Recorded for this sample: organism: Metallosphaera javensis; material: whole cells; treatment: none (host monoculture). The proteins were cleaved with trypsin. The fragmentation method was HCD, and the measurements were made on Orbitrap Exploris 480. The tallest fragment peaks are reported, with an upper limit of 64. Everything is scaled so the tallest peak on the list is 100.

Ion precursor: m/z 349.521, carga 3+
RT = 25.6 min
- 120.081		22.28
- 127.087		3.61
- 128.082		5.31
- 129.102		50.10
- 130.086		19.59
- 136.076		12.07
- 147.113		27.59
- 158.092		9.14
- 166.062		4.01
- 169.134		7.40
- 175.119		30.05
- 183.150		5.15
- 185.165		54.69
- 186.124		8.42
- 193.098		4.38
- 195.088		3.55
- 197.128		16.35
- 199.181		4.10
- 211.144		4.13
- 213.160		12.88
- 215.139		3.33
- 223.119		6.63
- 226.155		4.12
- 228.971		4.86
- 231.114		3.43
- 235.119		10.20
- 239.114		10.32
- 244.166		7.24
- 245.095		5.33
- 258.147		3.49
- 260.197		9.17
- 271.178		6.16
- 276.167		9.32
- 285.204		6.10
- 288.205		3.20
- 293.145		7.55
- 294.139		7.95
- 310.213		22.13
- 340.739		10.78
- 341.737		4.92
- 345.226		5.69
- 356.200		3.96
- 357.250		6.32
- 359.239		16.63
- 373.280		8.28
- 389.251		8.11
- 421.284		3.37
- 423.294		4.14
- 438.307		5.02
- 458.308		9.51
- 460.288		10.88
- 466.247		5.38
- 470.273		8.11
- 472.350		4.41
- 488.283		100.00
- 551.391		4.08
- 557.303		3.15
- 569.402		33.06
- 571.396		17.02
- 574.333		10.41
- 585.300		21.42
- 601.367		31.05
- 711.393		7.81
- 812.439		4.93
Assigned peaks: y1 +R 175.119 | y2 +T 276.167 | y3 +L 389.251 | y4 +A 460.288 | y5 +N 574.333 | y6 +H 711.393 | y6(2+) 356.200 | y7 +T 812.439 | b2 +PH 235.119 | b5(2+) +THN 294.139 | y1-NH3 158.092 | y3-H2O(2+) 186.124 | y5-NH3 557.303 | y8-H2O(2+) 466.247
What it could be:
1) PHTHNALTR [99%]
Elemental formula: C44H71N17O13; Calculated mass: 1045.5417 Da; Intensity explained: 17%; Cleavages seen: 7 of 8; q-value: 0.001; Precursor neutral mass: 1045.541 Da; Termini: one end was not made by the enzyme; Residues the ladder does not order: P1-H2